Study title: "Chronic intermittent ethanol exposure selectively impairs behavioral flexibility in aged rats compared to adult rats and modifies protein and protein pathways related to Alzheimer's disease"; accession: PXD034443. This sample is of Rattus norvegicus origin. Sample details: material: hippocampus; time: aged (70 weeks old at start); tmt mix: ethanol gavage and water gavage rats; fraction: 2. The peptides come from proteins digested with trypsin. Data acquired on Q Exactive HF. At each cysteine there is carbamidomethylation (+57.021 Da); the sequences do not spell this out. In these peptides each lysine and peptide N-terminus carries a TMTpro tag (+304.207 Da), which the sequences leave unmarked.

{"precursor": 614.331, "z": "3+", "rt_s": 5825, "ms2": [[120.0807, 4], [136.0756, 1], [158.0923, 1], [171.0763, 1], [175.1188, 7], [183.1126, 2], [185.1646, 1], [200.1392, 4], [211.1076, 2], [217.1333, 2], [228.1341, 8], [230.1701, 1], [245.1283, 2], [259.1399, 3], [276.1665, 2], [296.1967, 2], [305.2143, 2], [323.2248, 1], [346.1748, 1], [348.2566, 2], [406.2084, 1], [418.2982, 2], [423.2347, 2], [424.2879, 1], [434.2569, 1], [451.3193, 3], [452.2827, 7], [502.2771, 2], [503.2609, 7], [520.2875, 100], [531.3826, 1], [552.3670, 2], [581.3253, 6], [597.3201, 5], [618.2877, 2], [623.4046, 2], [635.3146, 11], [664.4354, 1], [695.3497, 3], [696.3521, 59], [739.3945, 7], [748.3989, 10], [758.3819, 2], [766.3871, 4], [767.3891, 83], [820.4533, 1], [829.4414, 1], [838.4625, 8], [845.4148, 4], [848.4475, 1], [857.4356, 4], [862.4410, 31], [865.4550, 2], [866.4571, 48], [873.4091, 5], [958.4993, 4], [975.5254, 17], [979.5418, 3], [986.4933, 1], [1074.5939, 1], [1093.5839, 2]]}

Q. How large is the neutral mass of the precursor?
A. Taking the proton mass 1.00728 off the m/z and then multiplying by 3 gives 1839.971 Da.

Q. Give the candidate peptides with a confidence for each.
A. FEDAVINLDPFTR
Estimated probability: 0.99
Also possible: none

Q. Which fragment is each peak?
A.
120.08: F immonium
158.09: y1-NH3
175.12: y1
200.14: internal IN-CO
217.13: internal PF-CO
228.13: internal IN
245.13: internal PF
259.14: y2-NH3
276.17: y2
305.21: cleaved tag
346.17: internal PFT
406.21: y3-NH3
423.23: y3
424.29: a1
452.28: b1
502.28: y4-H2O
503.26: y4-NH3
520.29: y4
581.33: b2
618.29: y5-NH3
635.31: y5
695.35: y12(2+)
696.35: b3
739.39: a4
748.40: y6
767.39: b4
838.46: a5
845.41: y7-NH3
848.45: b5-H2O
862.44: y7
866.46: b5
958.50: y8-NH3
975.53: y8
979.54: b6
1074.59: y9
1093.58: b7